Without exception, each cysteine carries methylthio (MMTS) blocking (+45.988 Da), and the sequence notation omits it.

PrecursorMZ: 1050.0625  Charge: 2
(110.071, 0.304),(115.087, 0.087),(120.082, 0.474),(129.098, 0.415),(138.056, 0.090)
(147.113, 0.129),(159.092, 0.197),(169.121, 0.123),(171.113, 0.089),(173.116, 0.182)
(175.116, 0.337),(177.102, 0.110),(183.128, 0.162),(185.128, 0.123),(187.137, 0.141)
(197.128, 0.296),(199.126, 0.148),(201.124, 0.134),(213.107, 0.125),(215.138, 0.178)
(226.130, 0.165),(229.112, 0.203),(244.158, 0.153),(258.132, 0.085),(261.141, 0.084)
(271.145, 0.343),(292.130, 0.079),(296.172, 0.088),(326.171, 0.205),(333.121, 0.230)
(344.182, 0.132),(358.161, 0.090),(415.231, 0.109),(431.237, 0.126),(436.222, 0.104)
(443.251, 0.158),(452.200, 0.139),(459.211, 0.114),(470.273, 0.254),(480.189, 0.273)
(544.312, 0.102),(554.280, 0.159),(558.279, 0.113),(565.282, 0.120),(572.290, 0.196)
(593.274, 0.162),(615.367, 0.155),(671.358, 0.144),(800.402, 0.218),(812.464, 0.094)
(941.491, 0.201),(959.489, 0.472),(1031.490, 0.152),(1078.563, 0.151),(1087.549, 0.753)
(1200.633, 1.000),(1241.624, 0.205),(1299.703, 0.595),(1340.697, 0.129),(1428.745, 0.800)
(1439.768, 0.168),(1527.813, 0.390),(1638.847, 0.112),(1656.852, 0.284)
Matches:
* LTEVEVEVIQNTEALQGAR, 90%
Calculated mass: 2098.0906 Da
Error: +9.4 ppm
Explained intensity: 51%
Bond coverage: 11 of 18
Order not fixed by the main ion series: L1-T2, N11-L15, Q16-A18
What each peak is:
175.12 → y1
431.24 → y4
959.49 → y9
1087.55 → y10
1200.63 → y11
1299.70 → y12
1428.75 → y13
1527.81 → y14
1656.85 → y15
215.14 → b2
344.18 → b3
443.25 → b4
572.29 → b5
671.36 → b6
800.40 → b7
941.49 → y9-H2O
1638.85 → y15-H2O
197.13 → b2-H2O
326.17 → b3-H2O
554.28 → b5-H2O
185.13 → int(AL)
358.16 → int(EVE)
459.21 → int(TEVE)

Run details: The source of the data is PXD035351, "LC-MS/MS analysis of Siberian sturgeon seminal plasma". The sample analysed here came from Acipenser baerii. Experimental condition: material: seminal plasma; treatment: LH-RH injection. For digestion, trypsin was used. Acquired on Orbitrap Exploris 480.